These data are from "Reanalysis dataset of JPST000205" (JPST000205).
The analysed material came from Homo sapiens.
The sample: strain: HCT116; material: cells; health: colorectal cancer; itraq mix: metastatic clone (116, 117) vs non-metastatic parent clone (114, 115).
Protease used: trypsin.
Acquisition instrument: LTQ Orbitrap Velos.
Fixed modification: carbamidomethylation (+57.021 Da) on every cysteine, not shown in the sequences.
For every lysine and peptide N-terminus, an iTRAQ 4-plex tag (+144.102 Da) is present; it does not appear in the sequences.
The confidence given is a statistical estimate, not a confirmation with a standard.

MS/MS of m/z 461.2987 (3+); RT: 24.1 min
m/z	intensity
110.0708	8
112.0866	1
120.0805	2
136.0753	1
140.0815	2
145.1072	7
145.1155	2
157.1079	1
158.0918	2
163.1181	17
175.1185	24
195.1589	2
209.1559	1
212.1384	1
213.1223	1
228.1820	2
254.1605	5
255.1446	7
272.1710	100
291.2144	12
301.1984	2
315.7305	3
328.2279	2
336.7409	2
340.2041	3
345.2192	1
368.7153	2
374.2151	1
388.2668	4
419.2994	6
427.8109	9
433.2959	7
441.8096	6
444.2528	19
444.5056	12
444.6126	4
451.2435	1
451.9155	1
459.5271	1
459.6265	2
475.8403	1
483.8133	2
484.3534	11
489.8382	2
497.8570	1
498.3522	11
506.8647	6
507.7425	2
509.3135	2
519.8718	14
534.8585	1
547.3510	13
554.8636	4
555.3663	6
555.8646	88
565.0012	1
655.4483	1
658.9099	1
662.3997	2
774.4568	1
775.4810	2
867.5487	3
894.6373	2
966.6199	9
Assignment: VKRPLLDPR
Match confidence: very likely
Modifications: only the fixed ones
Chemical formula: C57[13C]6H112N18[15N]2O14
Calculated monoisotopic mass: 1380.8809 Da
Backbone bonds with an ion: 5 of 8
Neutral mass: 1380.874 Da
Order not fixed by the main ion series: V1-R3, P4-L5
Annotation:
- y1, 175.1185
- y2, 272.1710
- b3^2, 336.7409
- b5^2, 441.8096
- b6^2, 498.3522
- b7^2, 555.8646
- y1-18, 157.1079
- y1-17, 158.0918
- y2-18, 254.1605
- y2-17, 255.1446
- b3-17, 655.4483
- b3-17^2, 328.2279
- b5-17^2, 433.2959
- b6-17^2, 489.8382
- b7-17^2, 547.3510
- immonium R-17, 112.0866
- whole tag, 145.1072